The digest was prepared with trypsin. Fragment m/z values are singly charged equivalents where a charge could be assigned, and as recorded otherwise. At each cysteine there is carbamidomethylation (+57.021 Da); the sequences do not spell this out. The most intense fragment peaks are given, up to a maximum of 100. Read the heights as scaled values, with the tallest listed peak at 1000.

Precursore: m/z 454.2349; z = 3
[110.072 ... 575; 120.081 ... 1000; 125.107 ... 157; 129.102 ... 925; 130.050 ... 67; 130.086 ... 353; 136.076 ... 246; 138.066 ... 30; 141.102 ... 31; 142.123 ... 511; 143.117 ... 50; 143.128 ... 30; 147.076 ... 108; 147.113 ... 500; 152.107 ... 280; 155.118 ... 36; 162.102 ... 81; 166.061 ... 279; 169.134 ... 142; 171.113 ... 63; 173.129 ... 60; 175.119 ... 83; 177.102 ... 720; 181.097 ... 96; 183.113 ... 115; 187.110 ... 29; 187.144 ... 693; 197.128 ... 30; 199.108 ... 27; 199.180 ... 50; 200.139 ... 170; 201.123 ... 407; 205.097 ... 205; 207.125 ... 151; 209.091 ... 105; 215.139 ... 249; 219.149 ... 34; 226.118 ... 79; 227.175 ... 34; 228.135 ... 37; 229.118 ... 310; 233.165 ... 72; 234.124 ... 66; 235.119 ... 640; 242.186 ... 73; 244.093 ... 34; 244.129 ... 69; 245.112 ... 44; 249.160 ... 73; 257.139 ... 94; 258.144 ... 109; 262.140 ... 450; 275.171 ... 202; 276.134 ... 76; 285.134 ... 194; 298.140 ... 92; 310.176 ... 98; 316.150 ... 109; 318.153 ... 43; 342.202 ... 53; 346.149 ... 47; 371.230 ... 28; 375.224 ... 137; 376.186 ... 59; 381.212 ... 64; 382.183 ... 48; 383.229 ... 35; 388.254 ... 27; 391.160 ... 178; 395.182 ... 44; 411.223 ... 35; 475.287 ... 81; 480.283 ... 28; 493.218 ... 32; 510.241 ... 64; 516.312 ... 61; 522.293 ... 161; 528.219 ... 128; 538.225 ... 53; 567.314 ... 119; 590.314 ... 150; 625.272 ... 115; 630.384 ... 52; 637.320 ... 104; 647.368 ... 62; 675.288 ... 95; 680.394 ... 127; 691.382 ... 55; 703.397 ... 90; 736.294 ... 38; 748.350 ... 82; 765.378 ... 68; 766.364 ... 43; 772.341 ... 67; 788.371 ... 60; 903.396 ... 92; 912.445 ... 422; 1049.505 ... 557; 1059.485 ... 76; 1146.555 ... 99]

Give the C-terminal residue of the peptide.
Lysine, i.e. K.

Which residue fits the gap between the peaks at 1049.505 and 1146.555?
The match is proline (P): gap 97.050, residue mass 97.053.

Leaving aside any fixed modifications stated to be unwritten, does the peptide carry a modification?
None to report.

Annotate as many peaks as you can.
147.113 -> y1 +K | 262.140 -> y2 +D | 375.224 -> y3 +L | 522.293 -> y4 +F | 637.320 -> y5 +D | 765.378 -> y6 +Q | 912.445 -> y7 +F | 1049.505 -> y8 +H | 1146.555 -> y9 +P | 215.139 -> b2 +LT | 129.102 -> y1-H2O | 130.086 -> y1-NH3 | 244.129 -> y2-H2O | 245.112 -> y2-NH3 | 748.350 -> y6-NH3 | 197.128 -> b2-H2O | 187.144 -> a2 | 376.186 -> internal DFL | 391.160 -> internal FQD | 528.219 -> internal HFQD | 538.225 -> internal FQDF | 625.272 -> internal PHFQD | 772.341 -> internal PHFQDF | 110.072 -> Imm-H | 120.081 -> Imm-F

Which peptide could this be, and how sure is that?
LTPHFQDFLDK (very strong, 99%)

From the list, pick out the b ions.
b2.

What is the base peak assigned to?
The peak at m/z 120.081 is assigned to Imm-F, which represents the immonium ion of phenylalanine.

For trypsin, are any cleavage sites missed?
No missed sites.

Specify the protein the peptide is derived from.
non-specific serine/threonine protein kinase (LOC118281939, A0A2H1WZB5, Spodoptera frugiperda), residues 443 to 453.